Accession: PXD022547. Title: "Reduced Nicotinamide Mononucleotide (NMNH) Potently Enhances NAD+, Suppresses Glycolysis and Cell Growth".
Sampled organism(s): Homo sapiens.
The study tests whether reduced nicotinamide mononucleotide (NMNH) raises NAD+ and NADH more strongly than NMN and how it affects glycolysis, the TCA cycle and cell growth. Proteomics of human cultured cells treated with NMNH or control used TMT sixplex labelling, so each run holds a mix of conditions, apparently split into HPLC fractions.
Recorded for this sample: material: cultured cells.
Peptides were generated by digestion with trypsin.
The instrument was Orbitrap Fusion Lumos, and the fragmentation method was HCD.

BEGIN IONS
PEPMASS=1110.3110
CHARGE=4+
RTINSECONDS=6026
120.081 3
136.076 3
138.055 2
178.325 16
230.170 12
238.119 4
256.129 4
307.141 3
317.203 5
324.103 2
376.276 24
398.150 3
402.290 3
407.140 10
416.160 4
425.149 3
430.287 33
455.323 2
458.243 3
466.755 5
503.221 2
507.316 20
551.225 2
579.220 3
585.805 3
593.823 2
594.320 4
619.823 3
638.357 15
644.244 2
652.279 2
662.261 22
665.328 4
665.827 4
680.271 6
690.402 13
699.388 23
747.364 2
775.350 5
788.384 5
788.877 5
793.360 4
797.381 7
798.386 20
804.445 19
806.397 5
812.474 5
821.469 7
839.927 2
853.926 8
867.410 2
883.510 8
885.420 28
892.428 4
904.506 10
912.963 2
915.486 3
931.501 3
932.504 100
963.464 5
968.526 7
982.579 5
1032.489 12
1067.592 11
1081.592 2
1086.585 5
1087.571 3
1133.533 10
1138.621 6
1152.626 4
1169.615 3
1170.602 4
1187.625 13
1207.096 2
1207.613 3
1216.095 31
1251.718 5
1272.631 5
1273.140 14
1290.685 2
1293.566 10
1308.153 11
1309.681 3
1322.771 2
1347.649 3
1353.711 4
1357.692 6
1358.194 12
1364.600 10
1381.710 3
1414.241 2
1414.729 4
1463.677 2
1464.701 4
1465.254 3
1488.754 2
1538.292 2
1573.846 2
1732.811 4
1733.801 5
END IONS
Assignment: [+229.1629]-SLPYNQPGTC[+57.0215]YTLVALPK[+229.1629]EDPTAVAC[+57.0215]TFSC[+57.0215]MMK[+229.1629] (99%)
Modified residues: a TMT 6/10/11-plex tag on the N-terminus, carbamidomethylation on C10, a TMT 6/10/11-plex tag on K18, carbamidomethylation on C26, carbamidomethylation on C30 and a TMT 6/10/11-plex tag on K33
Elemental formula: C187[13C]12H316N43[15N]3O57S5
Calculated mass: 4437.2160 Da
Share of listed intensity explained: 69%
Cleavages seen: 24 of 32
From protein: Coatomer subunit gamma-1 (COPG1, Q9Y678)
Protein positions: 697-729
Species: Homo sapiens
Neutral mass: 4437.215 Da
Order not shown by the fragments: P3-Y4, P7-G8, Y11-T12, P17-D20, P21-A23
Peak identities: y1 +K[+229.1629] = 376.28 | y2 +M = 507.32 | y3 +M = 638.36 | y4 +C[+57.0215] = 798.39 | y5 +S = 885.42 | y6 +F = 1032.49 | y7 +T = 1133.53 | y8 +C[+57.0215] = 1293.57 | y9 +A = 1364.60 | y10 +V = 1463.68 | y13 +PTA = 1732.81 | y17++ = 1216.10 | y18++ +L = 1272.63 | y19++ +A = 1308.15 | y20++ +V = 1357.69 | y21++ +L = 1414.24 | b1 +[+229.1629]-S = 317.20 | b2 +L = 430.29 | b4 +PY = 690.40 | b5 +N = 804.45 | b6 +Q = 932.50 | b8 +PG = 1086.59 | b9 +T = 1187.63 | b10 +C[+57.0215] = 1347.65 | b20++ = 1353.71 | y5-H2O = 867.41 | y17-H2O++ = 1207.10 | b9-H2O = 1169.62 | b9-NH3 = 1170.60 | a2 = 402.29 | a6 = 904.51 | internal PGT-H2O = 238.12 | internal PGT = 256.13 | internal C[+57.0215]Y = 324.10 | internal TC[+57.0215]Y-H2O = 407.14 | internal PGTC[+57.0215] = 416.16 | internal TC[+57.0215]Y = 425.15 | internal PYNQ = 503.22 | internal PGTC[+57.0215]Y = 579.22 | internal PGTC[+57.0215]YT = 680.27 | internal PK[+229.1629]ED = 699.39 | imm(F) = 120.08 | imm(Y) = 136.08 | whole tag = 230.17 | y18++ iso1 = 1273.14 | y20++ iso1 = 1358.19 | y13 iso1 = 1733.80